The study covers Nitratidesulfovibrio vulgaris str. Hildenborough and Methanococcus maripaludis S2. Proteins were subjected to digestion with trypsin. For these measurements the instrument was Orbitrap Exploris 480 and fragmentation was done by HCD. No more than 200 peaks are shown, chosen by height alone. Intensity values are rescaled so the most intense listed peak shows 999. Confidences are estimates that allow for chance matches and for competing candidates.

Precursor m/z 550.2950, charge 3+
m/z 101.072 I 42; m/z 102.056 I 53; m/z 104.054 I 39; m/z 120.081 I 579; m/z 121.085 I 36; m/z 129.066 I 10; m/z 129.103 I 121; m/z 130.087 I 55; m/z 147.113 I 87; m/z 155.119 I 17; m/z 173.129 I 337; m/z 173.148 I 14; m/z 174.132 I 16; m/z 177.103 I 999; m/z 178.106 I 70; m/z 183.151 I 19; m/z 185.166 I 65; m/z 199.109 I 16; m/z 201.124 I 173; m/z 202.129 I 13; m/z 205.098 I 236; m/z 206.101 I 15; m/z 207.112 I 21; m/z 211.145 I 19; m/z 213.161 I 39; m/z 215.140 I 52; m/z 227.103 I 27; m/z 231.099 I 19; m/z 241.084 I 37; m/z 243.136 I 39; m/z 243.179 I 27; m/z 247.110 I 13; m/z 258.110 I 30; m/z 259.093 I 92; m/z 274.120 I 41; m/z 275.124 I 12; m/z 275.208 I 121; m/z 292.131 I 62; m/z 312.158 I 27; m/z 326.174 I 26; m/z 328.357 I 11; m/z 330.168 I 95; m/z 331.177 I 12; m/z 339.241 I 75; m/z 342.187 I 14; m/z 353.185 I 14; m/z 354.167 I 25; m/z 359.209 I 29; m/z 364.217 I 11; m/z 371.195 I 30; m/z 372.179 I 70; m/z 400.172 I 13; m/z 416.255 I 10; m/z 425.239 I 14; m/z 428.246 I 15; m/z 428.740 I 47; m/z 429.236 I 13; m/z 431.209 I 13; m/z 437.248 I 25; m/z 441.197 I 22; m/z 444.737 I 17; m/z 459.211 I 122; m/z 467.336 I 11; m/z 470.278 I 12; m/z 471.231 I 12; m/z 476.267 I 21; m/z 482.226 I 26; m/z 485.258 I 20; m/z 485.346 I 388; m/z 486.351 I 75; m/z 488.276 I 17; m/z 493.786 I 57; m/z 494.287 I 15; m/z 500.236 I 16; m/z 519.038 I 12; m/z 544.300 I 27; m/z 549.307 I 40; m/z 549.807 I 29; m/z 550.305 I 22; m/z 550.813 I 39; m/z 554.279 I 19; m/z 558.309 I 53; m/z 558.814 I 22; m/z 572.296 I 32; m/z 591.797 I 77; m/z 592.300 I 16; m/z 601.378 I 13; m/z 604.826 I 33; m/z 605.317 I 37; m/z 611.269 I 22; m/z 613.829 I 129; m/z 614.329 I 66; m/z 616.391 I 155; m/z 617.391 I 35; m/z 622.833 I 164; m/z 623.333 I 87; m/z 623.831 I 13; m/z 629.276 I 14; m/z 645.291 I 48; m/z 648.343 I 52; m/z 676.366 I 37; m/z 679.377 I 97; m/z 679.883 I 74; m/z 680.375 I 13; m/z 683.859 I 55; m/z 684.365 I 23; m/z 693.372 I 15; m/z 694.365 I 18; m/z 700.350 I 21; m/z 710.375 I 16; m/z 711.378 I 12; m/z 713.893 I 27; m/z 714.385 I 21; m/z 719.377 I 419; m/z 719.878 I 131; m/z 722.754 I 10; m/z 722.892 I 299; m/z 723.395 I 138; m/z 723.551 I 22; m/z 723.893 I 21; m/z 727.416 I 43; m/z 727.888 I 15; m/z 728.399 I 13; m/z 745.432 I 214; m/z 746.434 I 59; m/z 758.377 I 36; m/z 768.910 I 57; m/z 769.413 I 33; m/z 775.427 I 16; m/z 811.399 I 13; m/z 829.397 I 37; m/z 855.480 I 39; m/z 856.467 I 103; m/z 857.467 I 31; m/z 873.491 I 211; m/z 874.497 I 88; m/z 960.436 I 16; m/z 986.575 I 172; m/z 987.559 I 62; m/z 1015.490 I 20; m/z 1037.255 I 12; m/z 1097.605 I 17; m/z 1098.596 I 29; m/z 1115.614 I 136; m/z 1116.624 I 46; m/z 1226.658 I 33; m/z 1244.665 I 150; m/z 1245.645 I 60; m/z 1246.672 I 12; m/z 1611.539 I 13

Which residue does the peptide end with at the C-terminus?
That is lysine (K).

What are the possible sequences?
1. GFSLEELQEMPIKK	near certain, 99%

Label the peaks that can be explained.
177.103 [a2] | 120.081 [imm(F)] | 485.346 [y4] | 173.129 [int(SL-28)] | 722.892 [y12^2] | 205.098 [b2] | 745.432 [y6] | 873.491 [y7] | 201.124 [int(SL)] | 986.575 [y8] | 622.833 [y10^2] | 616.391 [y5] | 1244.665 [y10] | 723.395 [y12^2 13C] | 1115.614 [y9] | 613.829 [y10-18^2] | 459.211 [int(SLEE)] | 275.208 [y2] | 129.103 [y1-18] | 856.467 [y7-17] | 679.377 [y11^2] | 330.168 [int(SLE)] | 259.093 [int(EE)] | 874.497 [y7 13C] | 147.113 [y1] | 623.333 [y10^2 13C] | 339.241 [int(PIK)] | 486.351 [y4 13C] | 679.883 [y11^2 13C] | 178.106 [a2 13C] | 372.179 [int(LEE)] | 614.329 [y10-18^2 13C] | 292.131 [b3] | 746.434 [y6 13C] | 493.786 [y8^2] | 130.087 [y1-17] | 102.056 [imm(E)] | 558.309 [y9^2] | 215.140 [int(LE-28)] | 645.291 [b6-18] | 428.740 [y7-17^2] | 1116.624 [y9 13C] | 727.416 [y6-18] | 101.072 [imm(Q)] | 274.120 [b3-18] | 855.480 [y7-18] | 104.054 [imm(M)] | 243.136 [int(LE)] | 241.084 [int(EE-18)] | 121.085 [imm(F) 13C] | 758.377 [b7-18] | 617.391 [y5 13C] | 1226.658 [y10-18] | 857.467 [y7-17 13C] | 371.195 [int(ELQ)] | 258.110 [int(QE)] | 1098.596 [y9-17] | 713.893 [y12-18^2] | 312.158 [int(SLE-18)] | 243.179 [y4^2] | 437.248 [y7^2] | 354.167 [int(LEE-18)] | 558.814 [y9^2 13C] | 723.893 [y12^2 13C2] | 714.385 [y12-17^2] | 183.151 [int(PI-28)] | 211.145 [int(PI)] | 231.099 [int(EE-28)] | 1097.605 [y9-18] | 174.132 [int(SL-28) 13C] | 500.236 [int(EELQ)] | 494.287 [y8^2 13C] | 206.101 [b2 13C] | 428.246 [y7-18^2] | 353.185 [int(ELQ-18)] | 342.187 [int(MPI)] | 728.399 [y6-17] | 623.831 [y10^2 13C2] | 202.129 [int(SL) 13C] | 471.231 [int(EMPI)] | 470.278 [int(MPIK)] | 275.124 [b3-18 13C] | 364.217 [y6-18^2] | 467.336 [y4-18]

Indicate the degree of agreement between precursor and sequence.
The calculated m/z equals 550.2920; accordingly, the error equals +5.4 ppm.

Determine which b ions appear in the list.
b2 and b3.

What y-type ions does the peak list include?
y1, y2, y4, y5, y6, y7, y8, y9, y10, y11 and y12.